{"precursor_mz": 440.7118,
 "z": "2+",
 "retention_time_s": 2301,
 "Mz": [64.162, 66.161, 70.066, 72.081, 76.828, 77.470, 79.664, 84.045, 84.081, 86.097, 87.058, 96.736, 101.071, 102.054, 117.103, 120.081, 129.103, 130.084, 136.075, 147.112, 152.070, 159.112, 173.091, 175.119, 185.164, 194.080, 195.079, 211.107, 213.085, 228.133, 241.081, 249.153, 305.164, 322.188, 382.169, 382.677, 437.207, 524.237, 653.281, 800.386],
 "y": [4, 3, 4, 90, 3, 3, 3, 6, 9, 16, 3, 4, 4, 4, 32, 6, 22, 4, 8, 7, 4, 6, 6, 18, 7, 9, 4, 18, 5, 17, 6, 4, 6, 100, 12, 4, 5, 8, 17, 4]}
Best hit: VQESDFR
P(correct): 0.99
Next best: none
Modified residues: none | Calculated monoisotopic mass: 879.4086 Da | Precursor mass error: +0.5 ppm | Share of listed intensity explained: 63% | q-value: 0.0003 | Species: Streptococcus pneumoniae | Neutral mass: 879.409 Da | Order not shown by the fragments: V1-Q2
Peak assignments: 72.081 -> V immonium, 84.045 -> E-H2O immonium, 101.071 -> Q immonium, 102.054 -> E immonium, 120.081 -> F immonium, 175.119 -> y1, 211.107 -> b2-NH3, 228.133 -> b2, 305.164 -> y2-NH3, 322.188 -> y2, 382.169 -> y6-H2O^2, 437.207 -> y3, 524.237 -> y4, 653.281 -> y5

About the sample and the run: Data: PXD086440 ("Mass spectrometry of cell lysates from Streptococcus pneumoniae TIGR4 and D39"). Species in the dataset: Streptococcus pneumoniae TIGR4 and Streptococcus pneumoniae D39. The sample: strain: D39; genotype: wild type; material: cell lysate; extract: size-exclusion fractions 4-5, >10 kDa, SDS-PAGE band. The enzyme used for digestion was trypsin. For these measurements the instrument was Q Exactive HF and fragmentation was done by HCD.